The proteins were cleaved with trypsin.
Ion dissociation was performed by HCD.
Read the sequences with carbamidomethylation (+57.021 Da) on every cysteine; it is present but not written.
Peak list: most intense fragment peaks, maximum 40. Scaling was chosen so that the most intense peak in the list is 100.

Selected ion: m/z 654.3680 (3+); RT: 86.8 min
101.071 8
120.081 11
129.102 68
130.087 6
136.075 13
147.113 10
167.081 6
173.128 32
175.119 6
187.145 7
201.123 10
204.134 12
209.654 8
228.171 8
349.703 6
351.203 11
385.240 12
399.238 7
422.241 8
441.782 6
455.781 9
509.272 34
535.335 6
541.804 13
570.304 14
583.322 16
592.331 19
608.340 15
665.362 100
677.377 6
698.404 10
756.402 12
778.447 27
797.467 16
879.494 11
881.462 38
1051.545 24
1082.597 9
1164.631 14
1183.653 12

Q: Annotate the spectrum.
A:
* 147.113 = y1
* 204.134 = y2
* 351.203 = y3
* 509.272 = y5
* 608.340 = y6
* 665.362 = y7
* 778.447 = y8
* 879.494 = y9
* 1051.545 = y11
* 1164.631 = y12
* 228.171 = b2
* 535.335 = b5
* 698.404 = b6
* 349.703 = b6^2+
* 797.467 = b7
* 399.238 = b7^2+
* 455.781 = b8^2+
* 1082.597 = b10
* 541.804 = b10^2+
* 1183.653 = b11
* 592.331 = b11^2+
* 677.377 = b13^2+
* 129.102 = y1-18
* 130.087 = y1-17
* 583.322 = b11-18^2+
* 120.081 = F immonium
* 136.075 = Y immonium

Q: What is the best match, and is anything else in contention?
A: VKIGHYVLGDTLGVGTFGK
Certainty: very high, 99%

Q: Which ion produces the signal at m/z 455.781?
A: m/z 455.781, ion b8^2+, the first 8 residues (VKIGHYVL), charge 2+.

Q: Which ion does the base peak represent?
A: m/z 665.362 is labelled y7, which refers to the last 7 residues (GVGTFGK), charge 1+.

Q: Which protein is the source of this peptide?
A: 5'-AMP-activated protein kinase catalytic subunit alpha-2 (PRKAA2, P54646), residues 11 to 29.

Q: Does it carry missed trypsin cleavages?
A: The sequence shows 1: after K2.